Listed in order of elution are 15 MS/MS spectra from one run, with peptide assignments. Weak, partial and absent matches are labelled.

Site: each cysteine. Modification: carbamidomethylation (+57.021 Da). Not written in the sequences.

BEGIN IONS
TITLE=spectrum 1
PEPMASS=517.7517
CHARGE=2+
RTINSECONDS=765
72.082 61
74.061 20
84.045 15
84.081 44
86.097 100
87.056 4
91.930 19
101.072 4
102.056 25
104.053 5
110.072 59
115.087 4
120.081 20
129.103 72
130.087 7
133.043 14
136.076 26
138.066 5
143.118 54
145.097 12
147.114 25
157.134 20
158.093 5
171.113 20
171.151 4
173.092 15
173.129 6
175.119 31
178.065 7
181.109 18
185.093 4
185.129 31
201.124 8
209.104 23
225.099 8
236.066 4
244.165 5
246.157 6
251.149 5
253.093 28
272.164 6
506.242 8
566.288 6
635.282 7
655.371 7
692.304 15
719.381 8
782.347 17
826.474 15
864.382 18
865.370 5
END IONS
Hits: {"AVTAADMEAR": 0.99}
Chemical formula: C41H71N13O16S
Protein match: Calpain-5 (Capn5, O08688)
Observed mass: 1033.489 Da
Ion assignments:
175.119  y1
246.157  y2
506.242  y4
692.304  y6
864.382  y8
171.113  b2
272.164  b3
158.093  y1-NH3
143.118  a2
244.165  a3
72.082  imm(V)
74.061  imm(T)
84.045  imm(E-H2O)
102.056  imm(E)
104.053  imm(M)

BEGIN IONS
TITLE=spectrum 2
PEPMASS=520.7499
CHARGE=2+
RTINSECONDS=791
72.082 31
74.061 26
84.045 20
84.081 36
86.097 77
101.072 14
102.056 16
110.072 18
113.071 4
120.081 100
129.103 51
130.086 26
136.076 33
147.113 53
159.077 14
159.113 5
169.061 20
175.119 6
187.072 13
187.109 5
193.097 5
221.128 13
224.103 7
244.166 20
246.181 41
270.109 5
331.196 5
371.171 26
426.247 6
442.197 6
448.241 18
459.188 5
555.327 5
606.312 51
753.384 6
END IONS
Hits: {"EGTFSASDVK": 0.99}
Chemical formula: C44H69N11O18
Protein match: Mucin-1 (Muc1, Q02496)
Observed mass: 1039.485 Da
Ion assignments:
147.113  y1
246.181  y2
448.241  y4
606.312  y6
753.384  y7
187.072  b2
129.103  y1-H2O
130.086  y1-NH3
169.061  b2-H2O
270.109  b3-H2O
102.056  a1
159.077  a2
72.082  imm(V)
74.061  imm(T)
84.045  imm(E-H2O)
84.081  imm(K-NH3)
120.081  imm(F)

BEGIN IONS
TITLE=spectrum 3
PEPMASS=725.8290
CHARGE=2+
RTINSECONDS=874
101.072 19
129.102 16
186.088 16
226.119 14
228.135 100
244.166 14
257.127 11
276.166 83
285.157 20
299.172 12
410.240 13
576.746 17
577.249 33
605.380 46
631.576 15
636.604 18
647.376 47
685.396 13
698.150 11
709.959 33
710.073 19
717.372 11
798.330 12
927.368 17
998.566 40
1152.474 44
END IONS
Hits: {"INAPQEDEYDTR": 0.90}
Chemical formula: C60H91N17O25
Protein match: Interleukin-5 receptor subunit alpha (Il5ra, P21183)
Observed mass: 1449.643 Da
Ion assignments:
276.166  y2
798.330  y6
927.368  y7
1152.474  y9
576.746  y9++
228.135  b2
299.172  b3
186.088  NA internal
226.119  PQ internal
101.072  imm(Q)

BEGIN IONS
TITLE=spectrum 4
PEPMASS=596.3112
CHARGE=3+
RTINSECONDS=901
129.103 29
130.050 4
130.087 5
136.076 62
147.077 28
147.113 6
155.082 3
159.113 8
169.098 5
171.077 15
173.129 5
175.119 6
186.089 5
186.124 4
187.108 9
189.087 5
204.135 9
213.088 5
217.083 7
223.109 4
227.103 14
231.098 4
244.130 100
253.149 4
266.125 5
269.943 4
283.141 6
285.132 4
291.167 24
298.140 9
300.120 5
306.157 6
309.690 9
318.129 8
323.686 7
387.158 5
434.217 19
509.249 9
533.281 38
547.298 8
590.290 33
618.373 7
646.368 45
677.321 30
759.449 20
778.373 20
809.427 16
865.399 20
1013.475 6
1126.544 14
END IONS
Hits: {"IPAHQVLYSTSGGNASGK": 0.99}
Chemical formula: C77H123N23O26
Protein match: Myoferlin (Myof, Q69ZN7)
Observed mass: 1785.912 Da
Ion assignments:
147.113  y1
204.135  y2
291.167  y3
590.290  y7
677.321  y8
778.373  y9
865.399  y10
547.298  b5
646.368  b6
323.686  b6++
759.449  b7
129.103  y1-H2O
130.087  y1-NH3
186.124  y2-H2O
187.108  y2-NH3
618.373  a6
169.098  PA internal
171.077  ST-H2O internal
186.089  NA internal
189.087  ST internal
266.125  HQ internal
306.157  PAH internal
434.217  PAHQ internal
533.281  PAHQV internal
136.076  imm(Y)

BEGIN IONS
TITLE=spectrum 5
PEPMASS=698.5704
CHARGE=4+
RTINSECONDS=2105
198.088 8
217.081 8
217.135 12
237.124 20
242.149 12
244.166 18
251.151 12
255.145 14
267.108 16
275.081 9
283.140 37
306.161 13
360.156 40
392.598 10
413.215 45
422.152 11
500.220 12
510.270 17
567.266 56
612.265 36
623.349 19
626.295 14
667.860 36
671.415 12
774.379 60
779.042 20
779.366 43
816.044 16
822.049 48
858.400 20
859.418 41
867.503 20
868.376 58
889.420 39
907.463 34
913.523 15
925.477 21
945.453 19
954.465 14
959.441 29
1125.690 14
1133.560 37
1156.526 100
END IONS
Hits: {"ASTLHLSQSMPANCFNSSMNSIHEK": 0.90}
Chemical formula: C115H183N35O40S3
Protein match: Centrosomal protein of 55 kDa (Cep55, Q8BT07)
Observed mass: 2790.252 Da
Ion assignments:
413.215  y3
858.400  y7
945.453  y8
868.376  y15++
510.270  b5
623.349  b6
925.477  b9
907.463  b9-H2O
283.140  PAN internal
422.152  NCF internal

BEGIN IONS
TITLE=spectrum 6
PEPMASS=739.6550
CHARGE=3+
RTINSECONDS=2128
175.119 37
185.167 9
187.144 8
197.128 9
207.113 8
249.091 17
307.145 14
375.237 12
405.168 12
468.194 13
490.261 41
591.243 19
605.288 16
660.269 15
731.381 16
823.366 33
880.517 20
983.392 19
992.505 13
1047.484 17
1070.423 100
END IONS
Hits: {"M(ox)TVNESEQLVSCSMDDTVR": 0.99}
Chemical formula: C86H145N25O37S3
Protein match: WD repeat-containing protein 1 (Wdr1, O88342)
Observed mass: 2215.943 Da
Ion assignments:
175.119  y1
375.237  y3
490.261  y4
605.288  y5
823.366  y7
983.392  y8
1070.423  y9
249.091  b2
591.243  b5
660.269  b6-H2O

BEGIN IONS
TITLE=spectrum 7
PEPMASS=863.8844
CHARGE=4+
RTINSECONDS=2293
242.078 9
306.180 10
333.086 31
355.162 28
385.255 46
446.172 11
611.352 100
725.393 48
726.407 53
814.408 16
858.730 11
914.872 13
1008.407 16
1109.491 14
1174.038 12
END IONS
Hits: {"DGCLIVTCHSDGSHCQWPVSSDTQNPEPLR": 0.60}
Observed mass: 3451.508 Da
Ion assignments:
385.255  y3
611.352  y5
306.180  y5++
725.393  y6
333.086  b3
446.172  b4

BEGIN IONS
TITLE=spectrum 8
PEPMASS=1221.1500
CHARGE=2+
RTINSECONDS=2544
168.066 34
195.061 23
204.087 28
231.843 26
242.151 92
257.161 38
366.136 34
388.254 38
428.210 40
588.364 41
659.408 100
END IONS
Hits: {"LQADIENQSGKDTSPVVASLLQK": 0.60}
Observed mass: 2440.285 Da
Ion assignments:
388.254  y3
588.364  y5
659.408  y6
242.151  b2
428.210  b4
257.161  y2-H2O

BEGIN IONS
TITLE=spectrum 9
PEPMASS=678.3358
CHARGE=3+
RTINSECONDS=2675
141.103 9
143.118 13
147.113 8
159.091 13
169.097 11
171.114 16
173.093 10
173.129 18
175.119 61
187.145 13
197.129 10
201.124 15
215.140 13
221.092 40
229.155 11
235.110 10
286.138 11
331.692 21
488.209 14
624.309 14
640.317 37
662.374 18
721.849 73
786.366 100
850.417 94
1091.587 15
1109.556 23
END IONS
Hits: {"YGIKEYACTAVDMISRR": 0.90}
Chemical formula: C87H141N25O27S2
Protein match: Glycerol-3-phosphate dehydrogenase, mitochondrial (Gpd2, Q64521)
Observed mass: 2031.986 Da
Ion assignments:
175.119  y1
662.374  y5
331.692  y5++
640.317  y11++
721.849  y12++
786.366  y13++
850.417  y14++
221.092  b2
143.118  GI-CO internal
171.114  GI internal
173.093  TA internal
173.129  IS-CO internal
201.124  IS internal
235.110  YA internal
286.138  AVD internal

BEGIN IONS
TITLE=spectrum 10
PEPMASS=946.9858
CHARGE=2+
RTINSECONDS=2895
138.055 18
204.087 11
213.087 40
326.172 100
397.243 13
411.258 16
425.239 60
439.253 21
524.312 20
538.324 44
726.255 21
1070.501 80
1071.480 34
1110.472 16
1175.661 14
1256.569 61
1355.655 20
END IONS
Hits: {"IPDIVVWPTCHDDVVK": 0.90}
Chemical formula: C86H133N21O25S
Protein match: Alkyldihydroxyacetonephosphate synthase, peroxisomal (Agps, Q8C0I1)
Observed mass: 1891.957 Da
Ion assignments:
1070.501  y9
1256.569  y10
1355.655  y11
326.172  b3
439.253  b4
538.324  b5
411.258  a4
213.087  PD internal
425.239  PDIV internal
524.312  PDIVV internal
726.255  PTCHDD internal

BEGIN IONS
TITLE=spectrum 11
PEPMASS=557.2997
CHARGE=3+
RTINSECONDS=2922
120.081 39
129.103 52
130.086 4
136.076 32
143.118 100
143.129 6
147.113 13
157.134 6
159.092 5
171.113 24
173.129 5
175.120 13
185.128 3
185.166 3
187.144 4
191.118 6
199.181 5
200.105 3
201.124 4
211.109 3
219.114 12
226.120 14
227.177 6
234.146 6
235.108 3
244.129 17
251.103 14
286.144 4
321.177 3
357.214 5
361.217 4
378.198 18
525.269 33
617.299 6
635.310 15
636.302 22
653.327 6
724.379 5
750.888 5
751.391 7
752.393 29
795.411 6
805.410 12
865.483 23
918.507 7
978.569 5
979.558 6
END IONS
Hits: {"GIDYDKLIVQFGSSK": 0.99}
Chemical formula: C76H120N18O24
Protein match: Tryptophan--tRNA ligase, cytoplasmic (Wars1, P32921)
Observed mass: 1668.877 Da
Ion assignments:
147.113  y1
234.146  y2
321.177  y3
378.198  y4
525.269  y5
653.327  y6
752.393  y7
865.483  y8
978.569  y9
171.113  b2
286.144  b3
805.410  b7
918.507  b8
129.103  y1-H2O
130.086  y1-NH3
635.310  y6-H2O
636.302  y6-NH3
143.118  a2
199.181  LI-CO internal
227.177  LI internal
244.129  DK internal
357.214  DKL internal
120.081  imm(F)
136.076  imm(Y)

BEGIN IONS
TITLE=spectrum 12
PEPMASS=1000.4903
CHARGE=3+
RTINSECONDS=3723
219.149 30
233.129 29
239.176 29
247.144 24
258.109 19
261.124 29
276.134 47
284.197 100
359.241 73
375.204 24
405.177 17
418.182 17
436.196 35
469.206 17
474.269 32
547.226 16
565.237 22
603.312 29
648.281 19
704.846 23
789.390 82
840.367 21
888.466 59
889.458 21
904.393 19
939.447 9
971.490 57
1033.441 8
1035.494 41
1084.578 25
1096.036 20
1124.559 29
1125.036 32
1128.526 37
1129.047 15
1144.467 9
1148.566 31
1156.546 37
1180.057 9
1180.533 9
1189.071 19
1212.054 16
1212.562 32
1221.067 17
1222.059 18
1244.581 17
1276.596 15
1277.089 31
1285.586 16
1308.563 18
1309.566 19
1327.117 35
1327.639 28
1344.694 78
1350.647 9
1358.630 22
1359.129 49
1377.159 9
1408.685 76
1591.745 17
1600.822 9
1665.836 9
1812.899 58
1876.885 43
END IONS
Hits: {"AIVFQEGPGSHPDQQPYIM(ox)VWEDLAR": 0.90}
Chemical formula: C135H199N35O41S
Protein match: LOC72520 protein (LOC72520, Q811J2)
Observed mass: 2998.449 Da
Ion assignments:
359.241  y3
474.269  y4
603.312  y5
789.390  y6
888.466  y7
1035.494  y8
1148.566  y9
1408.685  y11
704.846  y11++
1876.885  y15
1156.546  y20++
1221.067  y21++
1358.630  y23++
284.197  b3
1591.745  b15
971.490  y8-CH4SO
1084.578  y9-CH4SO
1344.694  y11-CH4SO
1600.822  y13-CH4SO
1812.899  y15-CH4SO
1189.071  y21-CH4SO++
1212.054  y21-H2O++
1212.562  y21-NH3++
1276.596  y22-NH3++
219.149  VF-CO internal
233.129  PY-CO internal
247.144  VF internal
258.109  QE internal
261.124  PY internal
276.134  FQ internal
375.204  VFQ internal
405.177  FQE internal
469.206  PDQQ internal
1277.089  y22-NH3++ isotope
1359.129  y23++ isotope

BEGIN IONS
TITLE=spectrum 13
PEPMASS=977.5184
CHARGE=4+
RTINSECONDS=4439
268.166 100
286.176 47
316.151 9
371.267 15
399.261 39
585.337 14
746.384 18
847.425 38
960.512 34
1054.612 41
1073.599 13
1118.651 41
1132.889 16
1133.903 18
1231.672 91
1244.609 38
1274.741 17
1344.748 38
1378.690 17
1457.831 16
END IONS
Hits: {"LTALIESVLITHQPTWDDCQQLLGTLLTGEEKQR": 0.90}
Chemical formula: C171H280N46O56S
Observed mass: 3906.044 Da
Ion assignments:
746.384  y6
847.425  y7
960.512  y8
1073.599  y9
1231.672  y11
1344.748  y12
1457.831  y13
1244.609  y21++
286.176  b3
399.261  b4
268.166  b3-H2O
371.267  a4
316.151  ESV internal

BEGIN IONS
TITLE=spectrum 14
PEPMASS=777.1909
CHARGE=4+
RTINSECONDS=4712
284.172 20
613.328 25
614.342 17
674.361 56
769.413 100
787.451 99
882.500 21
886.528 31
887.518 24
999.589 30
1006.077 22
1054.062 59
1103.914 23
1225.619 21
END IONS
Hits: {"RYPLSGLVLPTLRDWIQNTLGVSLEHK": 0.90}
Chemical formula: C142H229N39O39
Protein match: Alkyldihydroxyacetonephosphate synthase, peroxisomal (Agps, Q8C0I1)
Observed mass: 3104.734 Da
Ion assignments:
284.172  y2
613.328  y5
769.413  y7
882.500  y8
1054.062  y18++
674.361  b6
787.451  b7
886.528  b8
999.589  b9

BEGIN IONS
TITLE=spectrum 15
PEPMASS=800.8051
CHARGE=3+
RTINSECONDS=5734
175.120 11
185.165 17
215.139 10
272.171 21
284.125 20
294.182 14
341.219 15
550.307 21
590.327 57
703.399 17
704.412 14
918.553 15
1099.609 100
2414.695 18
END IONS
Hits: {"LVQLLYFLPTLPADLLSQLSR": 0.90}
Chemical formula: C114H186N26O30
Protein match: Testis-expressed protein 10 (Tex10, Q3URQ0)
Observed mass: 2399.393 Da
Ion assignments:
175.120  y1
590.327  y5
703.399  y6
1099.609  y10
550.307  y10++
341.219  b3
185.165  a2
215.139  TL internal
284.125  PAD internal

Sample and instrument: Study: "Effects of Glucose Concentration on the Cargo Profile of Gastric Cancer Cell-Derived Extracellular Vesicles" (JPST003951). Biological source: Mus musculus. Recorded for this sample: strain: GAN-KP gastric cancer cells; material: extracellular vesicles from conditioned medium. The enzyme used for digestion was trypsin. The mass spectrometer was Q Exactive.